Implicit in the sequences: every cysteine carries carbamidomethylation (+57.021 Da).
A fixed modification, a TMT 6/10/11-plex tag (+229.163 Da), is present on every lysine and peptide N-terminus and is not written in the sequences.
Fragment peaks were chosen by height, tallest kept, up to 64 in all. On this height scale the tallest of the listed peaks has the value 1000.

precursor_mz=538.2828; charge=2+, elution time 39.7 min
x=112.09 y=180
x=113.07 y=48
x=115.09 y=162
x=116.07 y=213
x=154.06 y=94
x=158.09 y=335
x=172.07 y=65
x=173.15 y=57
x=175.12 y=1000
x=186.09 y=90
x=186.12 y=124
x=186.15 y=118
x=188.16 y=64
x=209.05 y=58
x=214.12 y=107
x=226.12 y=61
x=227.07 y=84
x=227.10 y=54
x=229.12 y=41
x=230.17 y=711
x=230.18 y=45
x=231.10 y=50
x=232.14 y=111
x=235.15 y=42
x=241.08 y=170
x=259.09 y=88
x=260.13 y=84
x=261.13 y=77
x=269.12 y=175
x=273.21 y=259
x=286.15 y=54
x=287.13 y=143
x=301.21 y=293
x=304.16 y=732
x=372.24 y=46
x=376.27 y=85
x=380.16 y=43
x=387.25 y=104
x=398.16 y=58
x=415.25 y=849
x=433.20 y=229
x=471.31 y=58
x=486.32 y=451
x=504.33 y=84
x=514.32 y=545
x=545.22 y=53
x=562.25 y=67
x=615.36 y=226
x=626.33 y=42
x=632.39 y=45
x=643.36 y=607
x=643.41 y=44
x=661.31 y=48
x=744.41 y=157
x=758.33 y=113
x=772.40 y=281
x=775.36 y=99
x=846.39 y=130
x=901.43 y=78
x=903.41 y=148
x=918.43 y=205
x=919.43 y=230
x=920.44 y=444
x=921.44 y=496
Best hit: ANVEEER
ID confidence: very high
Competing matches: -
Modified residues: only the fixed ones | Precursor error: +0.2 ppm | Cleavages seen: 6 of 6 | Source protein: Large ribosomal subunit protein mL38 (MRPL38, Q96DV4) | Position in protein: 115-121 | Organism: Homo sapiens | Neutral mass: 1074.551 Da | Residues the ladder does not order: none
Matched peaks: {"175.12": "y(1)", "304.16": "y(2)", "433.20": "y(3)", "562.25": "y(4)", "661.31": "y(5)", "775.36": "y(6)", "301.21": "b(1)", "415.25": "b(2)", "514.32": "b(3)", "643.36": "b(4)", "772.40": "b(5)", "158.09": "y(1)-NH3", "286.15": "y(2)-H2O", "287.13": "y(2)-NH3", "545.22": "y(4)-NH3", "758.33": "y(6)-NH3", "626.33": "b(4)-NH3", "273.21": "a(1)", "387.25": "a(2)", "486.32": "a(3)", "615.36": "a(4)", "744.41": "a(5)", "186.12": "int. NV-CO", "214.12": "int. NV", "229.12": "int. VE", "231.10": "int. EE-CO", "241.08": "int. EE-H2O", "259.09": "int. EE", "112.09": "immonium R-NH3", "230.17": "whole tag"}

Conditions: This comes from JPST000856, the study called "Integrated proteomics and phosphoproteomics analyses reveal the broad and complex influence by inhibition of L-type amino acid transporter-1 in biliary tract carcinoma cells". The material is from Homo sapiens. Enzyme: trypsin. MS instrument: Q Exactive.